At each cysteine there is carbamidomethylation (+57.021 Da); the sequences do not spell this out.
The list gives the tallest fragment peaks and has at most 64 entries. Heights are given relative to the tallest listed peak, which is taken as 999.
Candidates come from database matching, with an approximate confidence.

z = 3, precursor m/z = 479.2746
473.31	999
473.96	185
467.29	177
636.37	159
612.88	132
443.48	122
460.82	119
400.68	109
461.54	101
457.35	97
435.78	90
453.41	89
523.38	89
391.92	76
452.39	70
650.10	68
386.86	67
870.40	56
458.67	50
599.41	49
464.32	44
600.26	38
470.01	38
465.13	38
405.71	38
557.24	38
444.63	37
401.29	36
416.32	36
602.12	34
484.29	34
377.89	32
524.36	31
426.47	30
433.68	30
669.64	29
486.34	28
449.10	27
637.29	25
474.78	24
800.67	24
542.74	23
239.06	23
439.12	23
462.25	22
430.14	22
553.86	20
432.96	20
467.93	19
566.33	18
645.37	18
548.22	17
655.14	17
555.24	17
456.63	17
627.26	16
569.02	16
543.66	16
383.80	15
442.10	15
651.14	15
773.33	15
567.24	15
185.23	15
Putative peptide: HTIITPHIAFASK
Match probability: 0.99
Mods: none
Elemental formula: C67H106N18O17
Monoisotopic mass: 1434.7983 Da
Stretches of unproven order: P6-H7, F10-K13
Fragment annotation:
473.31	999 parent-H2O^3
473.96	185 none
467.29	177 none
636.37	159 y6
612.88	132 none
443.48	122 none
460.82	119 none
400.68	109 b7^2
461.54	101 none
457.35	97 b8^2
435.78	90 y8^2
453.41	89 none
523.38	89 y5
391.92	76 none
452.39	70 y4
650.10	68 y12^2
386.86	67 none
870.40	56 y8
458.67	50 none
599.41	49 y11^2
464.32	44 none
600.26	38 none
470.01	38 none
465.13	38 none
405.71	38 none
557.24	38 none
444.63	37 none
401.29	36 none
416.32	36 none
602.12	34 none
484.29	34 none
377.89	32 none
524.36	31 y5 M+1
426.47	30 none
433.68	30 none
669.64	29 none
486.34	28 y9^2
449.10	27 none
637.29	25 y6 M+1
474.78	24 none
800.67	24 none
542.74	23 none
239.06	23 b2
439.12	23 none
462.25	22 none
430.14	22 none
553.86	20 none
432.96	20 none
467.93	19 none
566.33	18 none
645.37	18 none
548.22	17 none
655.14	17 none
555.24	17 none
456.63	17 none
627.26	16 none
569.02	16 none
543.66	16 none
383.80	15 none
442.10	15 none
651.14	15 none
773.33	15 none
567.24	15 none
185.23	15 none

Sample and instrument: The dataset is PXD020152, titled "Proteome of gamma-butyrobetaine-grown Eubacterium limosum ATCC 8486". Sample organism: Eubacterium limosum. Experimental condition: strain: ATCC 8486; genome: CP019962.1; material: cells; treatment: gamma-butyrobetaine as growth substrate; dose: 50 mM; medium: defined anaerobic low salt medium. Protease used: trypsin. Analysis was carried out on Orbitrap Fusion. Fragment masses are of low resolution, good to about 0.5 m/z.